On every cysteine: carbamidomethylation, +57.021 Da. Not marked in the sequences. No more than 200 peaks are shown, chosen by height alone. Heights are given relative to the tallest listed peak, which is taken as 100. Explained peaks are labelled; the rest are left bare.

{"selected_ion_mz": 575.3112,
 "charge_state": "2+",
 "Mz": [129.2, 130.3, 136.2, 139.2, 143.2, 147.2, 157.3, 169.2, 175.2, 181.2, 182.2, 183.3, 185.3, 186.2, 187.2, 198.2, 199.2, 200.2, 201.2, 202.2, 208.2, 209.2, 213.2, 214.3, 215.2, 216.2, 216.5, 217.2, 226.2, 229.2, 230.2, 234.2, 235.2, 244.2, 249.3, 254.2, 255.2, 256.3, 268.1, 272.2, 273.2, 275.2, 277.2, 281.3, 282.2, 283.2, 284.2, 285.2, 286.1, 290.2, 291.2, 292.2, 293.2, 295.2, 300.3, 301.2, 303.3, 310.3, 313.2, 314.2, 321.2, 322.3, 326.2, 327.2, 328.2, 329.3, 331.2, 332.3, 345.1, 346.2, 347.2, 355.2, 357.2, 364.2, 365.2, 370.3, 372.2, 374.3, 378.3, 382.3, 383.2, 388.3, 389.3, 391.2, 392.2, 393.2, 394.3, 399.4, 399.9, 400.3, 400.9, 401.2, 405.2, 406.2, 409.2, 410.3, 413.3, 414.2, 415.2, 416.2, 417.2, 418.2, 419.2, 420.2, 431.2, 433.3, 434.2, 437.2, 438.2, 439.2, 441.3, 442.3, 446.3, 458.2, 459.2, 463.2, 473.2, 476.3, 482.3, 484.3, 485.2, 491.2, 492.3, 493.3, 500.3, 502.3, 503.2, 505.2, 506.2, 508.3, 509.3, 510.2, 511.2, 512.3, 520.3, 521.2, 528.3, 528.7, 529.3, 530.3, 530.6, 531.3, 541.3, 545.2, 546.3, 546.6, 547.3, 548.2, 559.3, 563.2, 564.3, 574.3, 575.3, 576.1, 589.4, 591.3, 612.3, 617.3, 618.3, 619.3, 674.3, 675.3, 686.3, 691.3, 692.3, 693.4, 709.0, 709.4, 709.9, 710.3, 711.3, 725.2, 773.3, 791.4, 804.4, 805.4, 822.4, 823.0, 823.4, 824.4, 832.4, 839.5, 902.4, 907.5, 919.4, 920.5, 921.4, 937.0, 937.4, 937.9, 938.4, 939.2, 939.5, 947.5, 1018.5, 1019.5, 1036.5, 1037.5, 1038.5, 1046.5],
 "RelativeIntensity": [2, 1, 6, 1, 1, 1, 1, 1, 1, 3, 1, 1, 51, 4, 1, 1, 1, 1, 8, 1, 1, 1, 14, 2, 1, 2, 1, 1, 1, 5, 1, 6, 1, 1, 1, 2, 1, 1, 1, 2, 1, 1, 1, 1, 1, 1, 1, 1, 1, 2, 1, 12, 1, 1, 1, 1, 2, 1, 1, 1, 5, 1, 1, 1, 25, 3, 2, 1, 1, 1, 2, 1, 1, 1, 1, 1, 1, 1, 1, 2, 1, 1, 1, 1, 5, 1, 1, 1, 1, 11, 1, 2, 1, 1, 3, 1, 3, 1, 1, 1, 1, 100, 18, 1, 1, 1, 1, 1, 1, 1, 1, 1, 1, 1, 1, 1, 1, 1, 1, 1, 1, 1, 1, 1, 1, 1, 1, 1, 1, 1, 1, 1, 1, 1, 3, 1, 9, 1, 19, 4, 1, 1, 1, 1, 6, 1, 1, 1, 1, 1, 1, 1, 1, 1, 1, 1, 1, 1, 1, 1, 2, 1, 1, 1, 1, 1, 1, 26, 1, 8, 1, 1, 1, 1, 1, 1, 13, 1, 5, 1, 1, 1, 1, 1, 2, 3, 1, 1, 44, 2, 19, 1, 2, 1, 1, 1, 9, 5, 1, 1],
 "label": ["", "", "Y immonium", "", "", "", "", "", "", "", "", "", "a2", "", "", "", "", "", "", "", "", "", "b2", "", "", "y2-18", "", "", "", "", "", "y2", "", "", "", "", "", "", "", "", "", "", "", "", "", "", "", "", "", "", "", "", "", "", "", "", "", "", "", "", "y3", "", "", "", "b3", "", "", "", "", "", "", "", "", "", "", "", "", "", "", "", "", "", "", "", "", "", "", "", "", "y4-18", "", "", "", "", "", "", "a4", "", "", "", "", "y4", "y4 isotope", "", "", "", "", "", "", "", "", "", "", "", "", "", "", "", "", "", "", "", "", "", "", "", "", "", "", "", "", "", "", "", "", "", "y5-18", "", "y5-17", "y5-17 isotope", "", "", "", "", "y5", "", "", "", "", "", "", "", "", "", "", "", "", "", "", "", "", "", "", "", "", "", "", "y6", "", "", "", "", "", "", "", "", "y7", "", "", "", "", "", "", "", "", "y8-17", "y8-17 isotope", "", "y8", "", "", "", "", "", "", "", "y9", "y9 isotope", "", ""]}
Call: IVDIYQPSSK
Probability: 99%
Other possibilities: n/a
Modified residues: none
Formula: C52H84N12O17
Mass error: +0.1 ppm
Intensity explained: 67%
Protein's organism: Trichodesmium erythraeum
Residues the ladder does not order: S9-K10

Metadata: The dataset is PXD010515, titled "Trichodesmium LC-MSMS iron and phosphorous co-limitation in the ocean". The biological source of the sample is Trichodesmium erythraeum IMS101. Sample details: strain: IMS101. Protease: trypsin. The data come from Orbitrap Fusion. Fragments were measured at unit resolution, so match them within 0.5 m/z.